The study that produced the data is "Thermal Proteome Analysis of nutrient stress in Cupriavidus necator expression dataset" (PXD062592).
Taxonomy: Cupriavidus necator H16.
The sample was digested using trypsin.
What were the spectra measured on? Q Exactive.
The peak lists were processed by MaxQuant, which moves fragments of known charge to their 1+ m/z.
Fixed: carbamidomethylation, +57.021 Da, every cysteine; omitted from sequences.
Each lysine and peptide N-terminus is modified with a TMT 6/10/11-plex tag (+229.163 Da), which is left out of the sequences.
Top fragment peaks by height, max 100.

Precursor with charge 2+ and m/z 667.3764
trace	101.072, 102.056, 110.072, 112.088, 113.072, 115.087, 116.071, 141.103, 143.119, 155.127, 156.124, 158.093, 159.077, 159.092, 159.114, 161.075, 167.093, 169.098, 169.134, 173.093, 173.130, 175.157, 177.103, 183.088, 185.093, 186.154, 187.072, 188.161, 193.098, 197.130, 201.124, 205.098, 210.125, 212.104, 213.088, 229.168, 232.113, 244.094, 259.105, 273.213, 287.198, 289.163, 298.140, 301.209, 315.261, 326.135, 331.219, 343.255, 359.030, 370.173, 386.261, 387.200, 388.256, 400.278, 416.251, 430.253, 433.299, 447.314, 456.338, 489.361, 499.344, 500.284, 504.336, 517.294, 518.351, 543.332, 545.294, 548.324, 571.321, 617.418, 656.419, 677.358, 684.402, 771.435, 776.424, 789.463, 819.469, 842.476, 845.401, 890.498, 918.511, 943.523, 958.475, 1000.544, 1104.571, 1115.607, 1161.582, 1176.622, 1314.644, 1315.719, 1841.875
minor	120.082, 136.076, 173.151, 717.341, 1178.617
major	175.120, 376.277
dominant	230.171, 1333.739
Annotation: 376.277 = y1 +K; 489.361 = y2 +L; 617.418 = y3 +Q; 789.463 = y5 +GD; 918.511 = y6 +E; 416.251 = b1 +W; 545.294 = b2 +E; 717.341 = b4 +GD; 845.401 = b5 +Q; 958.475 = b6 +L; 388.256 = a1; 517.294 = a2; 101.072 = imm Q; 102.056 = imm E; 159.092 = imm W; 230.171 = whole tag
Hits:
* WEGDQLK: high, 90%
Mods: only the fixed ones | Theoretical neutral mass: 1332.7443 Da | Mass error: -4.6 ppm | Bond coverage: 5 of 6 | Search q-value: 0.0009 | Protein's organism: Cupriavidus necator | Precursor neutral mass: 1332.738 Da | Residues the ladder does not order: G3-D4